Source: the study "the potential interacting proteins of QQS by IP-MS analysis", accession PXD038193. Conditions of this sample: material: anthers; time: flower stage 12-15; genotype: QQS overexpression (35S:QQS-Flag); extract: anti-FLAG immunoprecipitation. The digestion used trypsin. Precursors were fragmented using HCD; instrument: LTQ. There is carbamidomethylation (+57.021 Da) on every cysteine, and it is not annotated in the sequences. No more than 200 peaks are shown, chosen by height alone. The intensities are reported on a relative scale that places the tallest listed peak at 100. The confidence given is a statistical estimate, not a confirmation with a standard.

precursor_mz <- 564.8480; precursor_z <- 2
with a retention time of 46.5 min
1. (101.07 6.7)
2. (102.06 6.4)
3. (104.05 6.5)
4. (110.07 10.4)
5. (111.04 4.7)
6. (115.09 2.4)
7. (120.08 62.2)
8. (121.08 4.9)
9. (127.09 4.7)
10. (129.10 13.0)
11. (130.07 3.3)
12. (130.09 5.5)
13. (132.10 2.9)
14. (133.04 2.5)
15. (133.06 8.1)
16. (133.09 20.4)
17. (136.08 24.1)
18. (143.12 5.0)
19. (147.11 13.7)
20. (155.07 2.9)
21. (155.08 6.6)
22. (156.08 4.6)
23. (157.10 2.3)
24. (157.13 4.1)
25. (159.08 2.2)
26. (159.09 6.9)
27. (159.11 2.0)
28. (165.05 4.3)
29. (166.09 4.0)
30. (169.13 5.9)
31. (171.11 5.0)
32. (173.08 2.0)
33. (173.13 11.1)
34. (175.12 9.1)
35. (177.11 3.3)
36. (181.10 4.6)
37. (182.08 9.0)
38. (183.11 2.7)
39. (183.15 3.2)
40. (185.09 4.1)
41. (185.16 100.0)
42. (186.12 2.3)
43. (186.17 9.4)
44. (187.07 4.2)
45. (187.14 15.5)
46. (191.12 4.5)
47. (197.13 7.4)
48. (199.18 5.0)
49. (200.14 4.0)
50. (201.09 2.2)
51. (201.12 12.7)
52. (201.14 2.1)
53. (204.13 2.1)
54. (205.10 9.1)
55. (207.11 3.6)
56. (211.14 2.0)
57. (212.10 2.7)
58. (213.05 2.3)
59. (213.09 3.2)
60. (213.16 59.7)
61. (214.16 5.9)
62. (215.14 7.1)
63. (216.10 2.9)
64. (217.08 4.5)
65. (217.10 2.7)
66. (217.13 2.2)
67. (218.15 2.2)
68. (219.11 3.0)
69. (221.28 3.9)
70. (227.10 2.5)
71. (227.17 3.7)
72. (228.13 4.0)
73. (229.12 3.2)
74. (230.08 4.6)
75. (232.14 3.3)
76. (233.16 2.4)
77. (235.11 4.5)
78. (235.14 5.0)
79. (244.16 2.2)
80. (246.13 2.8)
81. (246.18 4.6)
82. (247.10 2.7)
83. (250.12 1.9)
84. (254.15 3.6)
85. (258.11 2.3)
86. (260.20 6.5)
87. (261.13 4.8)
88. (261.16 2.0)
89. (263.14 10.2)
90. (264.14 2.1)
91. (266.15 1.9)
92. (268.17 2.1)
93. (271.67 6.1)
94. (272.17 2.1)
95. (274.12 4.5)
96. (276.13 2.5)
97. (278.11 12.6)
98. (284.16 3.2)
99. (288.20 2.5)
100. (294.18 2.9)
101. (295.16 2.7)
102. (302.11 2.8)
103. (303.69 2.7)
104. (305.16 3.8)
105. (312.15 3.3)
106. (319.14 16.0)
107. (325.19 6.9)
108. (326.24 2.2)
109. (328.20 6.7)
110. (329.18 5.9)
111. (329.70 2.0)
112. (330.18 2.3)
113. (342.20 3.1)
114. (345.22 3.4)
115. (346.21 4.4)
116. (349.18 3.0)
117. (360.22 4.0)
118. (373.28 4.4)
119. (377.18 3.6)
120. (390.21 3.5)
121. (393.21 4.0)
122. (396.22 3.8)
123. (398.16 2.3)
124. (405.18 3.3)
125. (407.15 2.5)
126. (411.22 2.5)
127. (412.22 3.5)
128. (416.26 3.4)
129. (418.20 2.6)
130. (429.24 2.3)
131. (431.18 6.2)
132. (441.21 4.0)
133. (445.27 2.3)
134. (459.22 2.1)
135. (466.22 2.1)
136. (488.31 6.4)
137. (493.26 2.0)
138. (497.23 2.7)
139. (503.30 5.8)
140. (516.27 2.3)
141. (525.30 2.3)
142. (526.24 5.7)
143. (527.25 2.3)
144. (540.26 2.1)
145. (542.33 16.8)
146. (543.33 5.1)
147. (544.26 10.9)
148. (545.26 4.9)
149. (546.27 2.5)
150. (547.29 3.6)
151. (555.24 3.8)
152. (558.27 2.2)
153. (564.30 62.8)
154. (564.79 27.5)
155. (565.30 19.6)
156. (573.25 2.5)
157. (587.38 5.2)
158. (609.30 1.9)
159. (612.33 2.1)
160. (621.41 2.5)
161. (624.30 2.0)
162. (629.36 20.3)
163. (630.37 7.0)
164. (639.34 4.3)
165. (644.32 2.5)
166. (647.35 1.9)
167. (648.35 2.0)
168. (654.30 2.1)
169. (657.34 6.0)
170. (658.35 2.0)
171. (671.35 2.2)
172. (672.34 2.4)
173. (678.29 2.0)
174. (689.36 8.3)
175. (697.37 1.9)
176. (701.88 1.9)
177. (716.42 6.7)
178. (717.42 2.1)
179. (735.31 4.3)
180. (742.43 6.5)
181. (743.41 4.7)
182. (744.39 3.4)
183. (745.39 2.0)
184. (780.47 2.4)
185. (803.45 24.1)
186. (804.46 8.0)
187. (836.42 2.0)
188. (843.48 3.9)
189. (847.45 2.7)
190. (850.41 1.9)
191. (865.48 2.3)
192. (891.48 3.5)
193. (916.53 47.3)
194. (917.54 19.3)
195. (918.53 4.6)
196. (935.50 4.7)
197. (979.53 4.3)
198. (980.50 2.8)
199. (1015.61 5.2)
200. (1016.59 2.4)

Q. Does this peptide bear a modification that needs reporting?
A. No reportable modification.

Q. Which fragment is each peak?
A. immonium E = 102.06, y1-18 = 129.10, y1-17 = 130.09, y1 = 147.11, a2 = 185.16, a2 13C = 186.17, b2 = 213.16, b2 13C = 214.16, y2 = 260.20, b3 = 326.24, internal-DIL = 342.20, y3 = 373.28, internal-VLSE = 429.24, internal-SEVD = 431.18, y4 = 488.31, y5 = 587.38, y6 = 716.42, y6 13C = 717.42, y7 = 803.45, y8 = 916.53, y8 13C = 917.54, y9 = 1015.61

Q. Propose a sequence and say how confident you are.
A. IVLSEVDILK
Probability correct: 99%

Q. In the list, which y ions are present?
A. y1, y2, y3, y4, y5, y6, y7, y8 and y9.